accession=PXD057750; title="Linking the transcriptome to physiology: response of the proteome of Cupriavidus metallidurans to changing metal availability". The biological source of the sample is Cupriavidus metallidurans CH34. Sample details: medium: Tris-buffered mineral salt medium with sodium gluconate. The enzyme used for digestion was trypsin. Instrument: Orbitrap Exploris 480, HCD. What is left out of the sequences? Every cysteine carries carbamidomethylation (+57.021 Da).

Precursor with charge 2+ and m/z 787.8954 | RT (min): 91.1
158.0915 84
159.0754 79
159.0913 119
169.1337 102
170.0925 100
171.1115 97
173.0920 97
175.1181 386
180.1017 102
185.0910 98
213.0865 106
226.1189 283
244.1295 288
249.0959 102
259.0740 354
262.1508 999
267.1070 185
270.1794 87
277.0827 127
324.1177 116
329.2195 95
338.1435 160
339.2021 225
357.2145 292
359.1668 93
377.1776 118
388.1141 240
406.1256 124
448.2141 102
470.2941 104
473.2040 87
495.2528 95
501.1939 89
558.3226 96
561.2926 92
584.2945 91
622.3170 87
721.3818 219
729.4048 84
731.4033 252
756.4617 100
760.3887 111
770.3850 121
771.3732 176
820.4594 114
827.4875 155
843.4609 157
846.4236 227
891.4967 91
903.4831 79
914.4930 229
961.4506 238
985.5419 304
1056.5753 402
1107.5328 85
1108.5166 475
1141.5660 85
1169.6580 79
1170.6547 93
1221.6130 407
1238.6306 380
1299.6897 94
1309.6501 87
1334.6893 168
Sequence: EM(+15.99)EIAAANAVAELAR
Assignment confidence: confident, 99%
Could also be: -
Mods: oxidation on M2; Formula: C65H111N19O24S; Calculated monoisotopic mass: 1573.7770 Da; Share of listed intensity explained: 25%; Cleavages seen: 7 of 14; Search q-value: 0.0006; Protein's organism: Cupriavidus metallidurans; Measured neutral mass: 1573.776 Da
Fragment assignments:
158.0915,y1-NH3+
175.1181,y1+
213.0865,b2-CH4SO+
259.0740,b2-H2O+
277.0827,b2+
388.1141,b3-H2O+
406.1256,b3+
501.1939,b4-H2O+
843.4609,y8+
914.4930,y9+
985.5419,y10+
1056.5753,y11+
1169.6580,y12+
1170.6547,y12+ iso1